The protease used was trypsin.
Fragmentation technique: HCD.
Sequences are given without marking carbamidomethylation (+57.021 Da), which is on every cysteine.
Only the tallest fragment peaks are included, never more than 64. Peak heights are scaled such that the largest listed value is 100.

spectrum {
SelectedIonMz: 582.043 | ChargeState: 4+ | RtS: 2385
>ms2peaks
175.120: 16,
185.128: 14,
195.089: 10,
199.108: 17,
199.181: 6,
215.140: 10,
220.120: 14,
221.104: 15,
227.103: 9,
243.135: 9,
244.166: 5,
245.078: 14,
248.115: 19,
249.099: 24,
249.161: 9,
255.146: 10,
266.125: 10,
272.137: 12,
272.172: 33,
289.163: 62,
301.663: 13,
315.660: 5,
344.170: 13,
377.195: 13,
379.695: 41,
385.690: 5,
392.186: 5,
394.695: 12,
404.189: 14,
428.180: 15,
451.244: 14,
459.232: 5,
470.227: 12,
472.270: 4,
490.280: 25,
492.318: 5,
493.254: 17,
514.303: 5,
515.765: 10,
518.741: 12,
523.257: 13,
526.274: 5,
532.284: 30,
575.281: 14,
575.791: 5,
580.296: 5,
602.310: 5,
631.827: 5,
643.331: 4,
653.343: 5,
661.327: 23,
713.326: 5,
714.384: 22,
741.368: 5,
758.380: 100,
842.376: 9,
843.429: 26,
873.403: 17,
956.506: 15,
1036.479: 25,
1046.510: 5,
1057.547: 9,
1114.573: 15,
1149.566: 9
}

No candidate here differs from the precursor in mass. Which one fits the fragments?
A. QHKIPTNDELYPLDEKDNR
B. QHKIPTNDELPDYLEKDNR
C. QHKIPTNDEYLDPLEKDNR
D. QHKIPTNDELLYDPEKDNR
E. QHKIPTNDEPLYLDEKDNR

(D)

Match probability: 99%
Explained peaks:
y6	758.380
y2	289.163
y6++	379.695
y4	532.284
b4-NH3	490.280
y8	1036.479
b2-NH3	249.099
y5	661.327
b2-H2O	248.115
int. PT	199.108
y7	873.403
y1	175.120
int. PTND	428.180
int. DE	245.078
y3	404.189
y9++	575.281
b13+++	523.257
b3-NH3	377.195
y8++	518.741
int. DPEK	470.227
y2-NH3	272.137
int. EL-CO	215.140
y17++++	515.765
b2	266.125
int. PE	227.103
int. EL	243.135
y9	1149.566
y10++	631.827
b9-NH3	1046.510
b8-NH3++	459.232
b10-NH3++	580.296
int. LYD	392.186